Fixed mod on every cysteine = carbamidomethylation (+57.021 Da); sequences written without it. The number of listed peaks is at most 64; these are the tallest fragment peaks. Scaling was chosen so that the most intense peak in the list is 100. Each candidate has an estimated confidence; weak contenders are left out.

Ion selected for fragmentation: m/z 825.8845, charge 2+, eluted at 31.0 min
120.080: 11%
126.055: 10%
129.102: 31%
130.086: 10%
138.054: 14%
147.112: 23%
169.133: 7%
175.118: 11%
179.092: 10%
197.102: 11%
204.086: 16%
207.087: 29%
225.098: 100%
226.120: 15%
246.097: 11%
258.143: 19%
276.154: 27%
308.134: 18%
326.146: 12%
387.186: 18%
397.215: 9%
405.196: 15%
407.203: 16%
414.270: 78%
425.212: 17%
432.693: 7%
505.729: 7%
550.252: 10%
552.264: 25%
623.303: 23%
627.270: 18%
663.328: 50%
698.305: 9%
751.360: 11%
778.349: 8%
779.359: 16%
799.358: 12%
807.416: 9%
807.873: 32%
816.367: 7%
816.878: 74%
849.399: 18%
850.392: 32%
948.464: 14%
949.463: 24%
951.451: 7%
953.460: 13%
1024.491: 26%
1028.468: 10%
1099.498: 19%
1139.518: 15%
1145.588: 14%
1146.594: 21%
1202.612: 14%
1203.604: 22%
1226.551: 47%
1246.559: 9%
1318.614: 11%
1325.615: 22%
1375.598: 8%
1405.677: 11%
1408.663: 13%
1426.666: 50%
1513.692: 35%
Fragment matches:
F immonium	120.080
y1-H2O+	129.102
y1-NH3+	130.086
y1+	147.112
a2+	197.102
b2-H2O+	207.087
b2+	225.098
y2-H2O+	258.143
y2+	276.154
b3-H2O+	308.134
b3+	326.146
y3-H2O+	387.186
a4+	397.215
y3+	405.196
b4-H2O+	407.203
b4+	425.212
b10-H2O++	505.729
b11++	550.252
y4+	552.264
y5+	623.303
b6+	627.270
b7+	698.305
y6+	751.360
b8+	799.358
p-H2O++	816.878
y8+	953.460
y9+	1024.491
b10+	1028.468
b11+	1099.498
y10+	1139.518
y11+	1226.551
b12+	1246.559
y12+	1325.615
b13+	1375.598
y13-H2O+	1408.663
y13+	1426.666
y14+	1513.692
Peptide: HSTVSDATTQAFEEK
Conf.: 0.99
Mods: none
Chemical formula: C69H107N19O28
Calculated monoisotopic mass: 1649.7533 Da
Matched intensity: 62%
Bond coverage: 14 of 14
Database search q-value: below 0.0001
Source protein: AIMP2 thioredoxin-like domain-containing protein (100121495, A0A7M7LKF4)
Residues: 157-171
Organism: Nasonia vitripennis
Order taken from the database: none

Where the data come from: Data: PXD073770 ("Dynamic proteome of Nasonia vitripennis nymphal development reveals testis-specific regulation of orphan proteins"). Origin (species): Nasonia vitripennis. Proteolytic enzyme: trypsin. Acquired on Q Exactive HF.